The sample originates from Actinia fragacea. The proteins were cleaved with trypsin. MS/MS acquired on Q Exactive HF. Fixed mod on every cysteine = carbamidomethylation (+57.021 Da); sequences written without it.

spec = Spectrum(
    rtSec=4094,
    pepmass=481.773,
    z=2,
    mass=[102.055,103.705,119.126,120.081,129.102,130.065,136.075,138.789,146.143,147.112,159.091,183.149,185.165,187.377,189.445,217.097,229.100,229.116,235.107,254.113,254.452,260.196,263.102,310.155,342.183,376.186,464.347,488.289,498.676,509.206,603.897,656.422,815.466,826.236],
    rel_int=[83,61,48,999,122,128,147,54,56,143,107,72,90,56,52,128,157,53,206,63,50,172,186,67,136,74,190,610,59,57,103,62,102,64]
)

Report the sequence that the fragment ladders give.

The precursor at m/z 481.773, charge 2+, has a neutral mass of 961.531 Da.

y ions in order from the C-terminus, measured from water plus a proton (19.018):
y1 147.112: +128.094 = K
y2 260.196: +113.084 = L/I
y4 488.289: +228.093 = a gap, perhaps D + L/I, or E + V, or M + P, or N + N
y? 815.466: +327.177 = a gap, not read here
From the last y ion to the intact peptide (MH+): 147.07 = F

b ions in order from the N-terminus, measured from a proton (1.007):
b2 263.102: +262.095 = a gap, perhaps D + F, or M + M
b3 376.186: +113.084 = L/I

From b 263.102, y 815.466 and the neutral mass: 115.02 = D
From b 376.186, y 488.289 and the neutral mass: 99.07 = V

From these steps alone: FDLV(228.093 Da)LK. L is written for L/I.

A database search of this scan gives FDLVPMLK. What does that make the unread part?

PM accounts for the 228.093 gap (calc. 228.093).
The whole peptide comes to 961.531 Da, against 961.531 measured.

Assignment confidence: 99%
Annotation: 147.112 (y1) | 260.196 (y2) | 488.289 (y4) | 815.466 (y7) | 263.102 (b2) | 376.186 (b3) | 129.102 (y1-H2O) | 235.107 (a2) | 229.100 (int PM) | 229.116 (int DL) | 342.183 (int PML) | 120.081 (imm. F)